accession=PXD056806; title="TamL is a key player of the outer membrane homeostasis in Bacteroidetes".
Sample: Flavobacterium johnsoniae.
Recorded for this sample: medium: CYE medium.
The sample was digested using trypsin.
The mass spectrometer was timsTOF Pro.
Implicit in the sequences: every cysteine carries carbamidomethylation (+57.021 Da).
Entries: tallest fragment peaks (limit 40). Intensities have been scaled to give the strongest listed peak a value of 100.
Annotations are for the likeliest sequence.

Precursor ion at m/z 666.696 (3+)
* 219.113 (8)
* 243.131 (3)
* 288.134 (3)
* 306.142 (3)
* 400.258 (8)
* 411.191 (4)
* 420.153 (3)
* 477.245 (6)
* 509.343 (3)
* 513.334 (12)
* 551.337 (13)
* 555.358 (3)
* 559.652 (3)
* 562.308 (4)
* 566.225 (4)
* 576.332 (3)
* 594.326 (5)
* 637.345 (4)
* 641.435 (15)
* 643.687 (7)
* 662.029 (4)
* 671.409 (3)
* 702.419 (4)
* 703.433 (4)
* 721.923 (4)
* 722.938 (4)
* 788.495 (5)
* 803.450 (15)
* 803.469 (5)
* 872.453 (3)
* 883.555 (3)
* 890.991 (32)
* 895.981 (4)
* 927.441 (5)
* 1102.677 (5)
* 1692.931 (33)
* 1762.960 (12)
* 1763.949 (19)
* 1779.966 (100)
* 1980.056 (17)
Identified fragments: 400.26 -> y4, 513.33 -> y5, 641.44 -> y6, 883.56 -> y8, 551.34 -> y10 2+, 721.92 -> y13 2+, 803.45 -> y14 2+, 1692.93 -> y15, 1779.97 -> y16, 219.11 -> b2, 306.14 -> b3, 288.13 -> b3-H2O
Suggested sequence: AFSSYNNIFAELKIPGVK
Estimated confidence: firm
Mods: none | Backbone bonds with an ion: 9 of 17 | Protein: TonB-linked outer membrane protein, SusC/RagA family (SAMN05444388_11739, A0A1M5VFT2) | Protein's organism: Flavobacterium johnsoniae | Neutral mass: 1997.066 Da | Order not fixed by the main ion series: A1-F2, N6-I8, F9-A10, E11-L12, P15-K18